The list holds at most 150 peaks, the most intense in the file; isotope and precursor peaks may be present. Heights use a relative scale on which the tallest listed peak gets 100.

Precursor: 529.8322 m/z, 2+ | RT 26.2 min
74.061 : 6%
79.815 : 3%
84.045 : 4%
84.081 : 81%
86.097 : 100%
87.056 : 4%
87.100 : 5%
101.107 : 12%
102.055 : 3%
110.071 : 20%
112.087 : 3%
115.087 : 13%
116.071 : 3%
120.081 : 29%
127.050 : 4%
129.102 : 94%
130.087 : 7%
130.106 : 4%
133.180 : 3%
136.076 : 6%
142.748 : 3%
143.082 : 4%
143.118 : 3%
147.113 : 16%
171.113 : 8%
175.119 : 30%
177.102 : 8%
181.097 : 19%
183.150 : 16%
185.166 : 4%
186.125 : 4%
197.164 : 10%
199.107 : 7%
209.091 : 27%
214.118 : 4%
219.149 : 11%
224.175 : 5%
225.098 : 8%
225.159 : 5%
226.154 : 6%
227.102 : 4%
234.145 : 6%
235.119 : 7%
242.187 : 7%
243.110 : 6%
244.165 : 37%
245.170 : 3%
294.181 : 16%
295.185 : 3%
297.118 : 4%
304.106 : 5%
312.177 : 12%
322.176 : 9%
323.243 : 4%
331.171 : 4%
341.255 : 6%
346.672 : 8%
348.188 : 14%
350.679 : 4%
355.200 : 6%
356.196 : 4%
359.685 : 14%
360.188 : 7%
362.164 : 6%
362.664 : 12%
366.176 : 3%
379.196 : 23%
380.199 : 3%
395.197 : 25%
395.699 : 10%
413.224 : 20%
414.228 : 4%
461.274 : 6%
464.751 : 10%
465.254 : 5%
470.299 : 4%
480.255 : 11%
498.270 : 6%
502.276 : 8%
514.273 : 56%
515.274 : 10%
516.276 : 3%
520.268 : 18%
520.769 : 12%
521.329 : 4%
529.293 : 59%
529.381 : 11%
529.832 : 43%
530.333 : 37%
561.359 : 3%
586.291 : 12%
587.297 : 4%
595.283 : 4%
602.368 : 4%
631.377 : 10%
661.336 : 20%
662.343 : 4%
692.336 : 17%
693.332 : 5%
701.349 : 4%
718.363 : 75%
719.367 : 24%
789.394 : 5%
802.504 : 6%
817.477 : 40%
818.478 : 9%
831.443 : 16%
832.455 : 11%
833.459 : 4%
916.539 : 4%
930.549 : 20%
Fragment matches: 86.097 L/I immonium, 129.102 y1-H2O, 84.081 K-NH3 immonium, 529.832 precursor++, 817.477 y8, 530.333 precursor++ iso1, 147.113 y1, 348.188 y3, 101.107 a1, 631.377 y6, 818.478 y8 iso1, 242.187 b2, 130.087 y1-NH3, 341.255 b3, 234.145 y2, 461.274 y4, 87.100 L/I immonium iso1, 224.175 b2-H2O, 225.159 b2-NH3, 323.243 b3-H2O, 87.056 N immonium, 130.106 y1-H2O iso1
Peptide: KLVSGLINSK
Chance of being right: 98%
Modifications: none; Formula: C47H87N13O14; Calculated mass: 1057.6495 Da; Cleavages seen: 7 of 9; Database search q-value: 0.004; Residues the ladder does not order: K1-L2, G5-L6

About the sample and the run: The sample derives from Maribacter sp. MAR_2009_72. Sample details: strain: MAR_2009_72 (DSM 29384); material: cells; medium: HaHa_100V with 0.3 g/L casamino acids; treatment: galactose; dose: 2 g/L; time: harvest at OD600 0.25. The sample was digested using trypsin. MS instrument: Q Exactive HF | fragmentation: HCD.